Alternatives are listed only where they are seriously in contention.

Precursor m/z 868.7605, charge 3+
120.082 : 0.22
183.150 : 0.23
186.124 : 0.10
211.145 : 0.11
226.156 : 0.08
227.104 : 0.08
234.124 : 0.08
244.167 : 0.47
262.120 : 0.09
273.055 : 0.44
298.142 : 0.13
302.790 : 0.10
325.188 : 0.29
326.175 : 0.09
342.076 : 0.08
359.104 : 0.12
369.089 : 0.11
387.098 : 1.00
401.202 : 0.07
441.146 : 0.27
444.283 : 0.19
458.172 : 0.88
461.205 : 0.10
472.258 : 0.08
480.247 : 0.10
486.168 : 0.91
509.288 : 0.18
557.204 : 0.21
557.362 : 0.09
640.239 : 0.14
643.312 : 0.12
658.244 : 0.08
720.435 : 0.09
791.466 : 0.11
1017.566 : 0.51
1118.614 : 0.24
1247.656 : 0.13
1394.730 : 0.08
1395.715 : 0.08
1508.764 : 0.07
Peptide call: C(pyrocam)ENVATLDPINFETPEAYISLPK
Chance of being right: 75%
Measured neutral mass: 2603.260 Da
Marked peaks: Imm-F = 120.082, internal PI-CO = 183.150, internal PI = 211.145, y2-H2O = 226.156, internal PE = 227.104, internal NF-CO = 234.124, y2 = 244.167, internal NF = 262.120, b2 = 273.055, internal PEA = 298.142, internal PIN = 325.188, internal LDP = 326.175, a3 = 359.104, b3-H2O = 369.089, b3 = 387.098, internal ATLD = 401.202, y4 = 444.283, a4 = 458.172, internal PEAY = 461.205, internal PINF = 472.258, b4 = 486.168, y9++ = 509.288, b5 = 557.204, y5 = 557.362, b6-H2O = 640.239, y6 = 720.435, y7 = 791.466, y9 = 1017.566, y10 = 1118.614, y11 = 1247.656, y12 = 1394.730, y13 = 1508.764

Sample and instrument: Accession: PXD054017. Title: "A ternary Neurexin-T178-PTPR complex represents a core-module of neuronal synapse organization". Species listed for the study: Mus musculus and Rattus norvegicus. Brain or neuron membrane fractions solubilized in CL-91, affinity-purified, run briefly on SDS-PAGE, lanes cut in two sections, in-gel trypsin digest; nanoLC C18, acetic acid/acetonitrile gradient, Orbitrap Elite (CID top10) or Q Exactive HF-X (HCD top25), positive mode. Protease: trypsin. The data were collected using HCD fragmentation.